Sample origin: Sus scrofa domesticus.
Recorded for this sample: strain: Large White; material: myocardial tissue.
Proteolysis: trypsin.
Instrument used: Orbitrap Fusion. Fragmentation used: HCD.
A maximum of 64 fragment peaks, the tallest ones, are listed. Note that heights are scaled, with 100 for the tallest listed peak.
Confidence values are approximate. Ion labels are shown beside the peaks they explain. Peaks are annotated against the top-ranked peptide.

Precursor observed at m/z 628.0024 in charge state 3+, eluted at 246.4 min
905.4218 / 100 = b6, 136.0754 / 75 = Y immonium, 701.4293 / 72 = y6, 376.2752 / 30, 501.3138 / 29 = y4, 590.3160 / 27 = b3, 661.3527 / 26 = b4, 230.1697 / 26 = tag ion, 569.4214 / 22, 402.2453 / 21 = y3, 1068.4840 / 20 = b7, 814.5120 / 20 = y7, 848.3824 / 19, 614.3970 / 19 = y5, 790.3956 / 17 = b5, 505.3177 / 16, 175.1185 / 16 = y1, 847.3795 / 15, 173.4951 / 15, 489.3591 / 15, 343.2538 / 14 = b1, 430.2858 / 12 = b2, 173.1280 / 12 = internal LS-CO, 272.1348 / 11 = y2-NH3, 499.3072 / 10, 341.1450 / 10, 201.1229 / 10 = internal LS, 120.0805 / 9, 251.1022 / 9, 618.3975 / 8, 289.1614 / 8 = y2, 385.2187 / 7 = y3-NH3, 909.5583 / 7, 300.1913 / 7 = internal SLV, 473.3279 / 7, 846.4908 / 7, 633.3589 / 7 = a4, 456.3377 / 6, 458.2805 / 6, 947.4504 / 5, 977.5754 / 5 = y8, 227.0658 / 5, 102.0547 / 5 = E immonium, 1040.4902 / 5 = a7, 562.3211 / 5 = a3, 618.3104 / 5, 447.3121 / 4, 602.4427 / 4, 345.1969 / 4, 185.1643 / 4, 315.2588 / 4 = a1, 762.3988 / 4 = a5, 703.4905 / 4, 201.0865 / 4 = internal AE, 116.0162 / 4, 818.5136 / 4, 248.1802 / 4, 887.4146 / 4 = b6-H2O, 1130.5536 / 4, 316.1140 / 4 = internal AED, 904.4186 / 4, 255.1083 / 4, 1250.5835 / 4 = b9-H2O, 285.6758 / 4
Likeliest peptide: (tmt)-LSC(cam)AEDYLSLVLNR (prob. 99%)
Theoretical neutral mass: 1880.9869 Da; Mass error: -0.8 ppm; Matched intensity: 68%; Cleavages seen: 13 of 13; Measured neutral mass: 1880.985 Da; Stretches of unproven order: none